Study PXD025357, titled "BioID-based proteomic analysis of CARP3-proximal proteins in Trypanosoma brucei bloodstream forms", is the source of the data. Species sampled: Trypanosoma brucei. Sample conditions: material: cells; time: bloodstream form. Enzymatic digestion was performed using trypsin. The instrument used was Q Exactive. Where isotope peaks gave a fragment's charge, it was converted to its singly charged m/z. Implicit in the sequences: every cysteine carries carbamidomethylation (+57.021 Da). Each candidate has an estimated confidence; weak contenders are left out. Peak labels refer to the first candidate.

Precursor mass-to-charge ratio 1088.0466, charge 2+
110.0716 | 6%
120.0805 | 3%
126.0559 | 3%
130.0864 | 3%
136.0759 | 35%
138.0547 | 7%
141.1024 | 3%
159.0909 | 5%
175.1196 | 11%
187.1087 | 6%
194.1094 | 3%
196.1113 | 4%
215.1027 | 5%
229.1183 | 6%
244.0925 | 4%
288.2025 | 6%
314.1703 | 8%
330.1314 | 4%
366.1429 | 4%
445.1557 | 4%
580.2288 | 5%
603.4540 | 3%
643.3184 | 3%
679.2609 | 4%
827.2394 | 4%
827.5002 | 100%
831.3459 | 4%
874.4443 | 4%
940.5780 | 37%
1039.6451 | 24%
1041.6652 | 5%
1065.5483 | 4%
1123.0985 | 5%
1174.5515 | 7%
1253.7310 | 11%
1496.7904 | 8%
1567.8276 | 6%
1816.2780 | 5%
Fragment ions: 175.1196 y1 +R | 288.2025 y2 +I | 827.5002 y7 | 940.5780 y8 +L | 1039.6451 y9 +V | 1253.7310 y11 +DV | 215.1027 b2 +DV | 330.1314 b3 +D | 445.1557 b4 +D | 679.2609 b6 +YA | 187.1087 a2 | 229.1183 int(VE) | 244.0925 int(NE) | 314.1703 int(DVV) | 136.0759 imm Y
Proposed peptides:
1. DVDDYANEDVVLPLTVEIR, secure
Modifications: none | Chemical formula: C95H151N23O35 | Bond coverage: 10 of 18 | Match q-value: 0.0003 | Order taken from the database: D1-V2, Y5-A6, N7-E8, D9-V10, P13-E17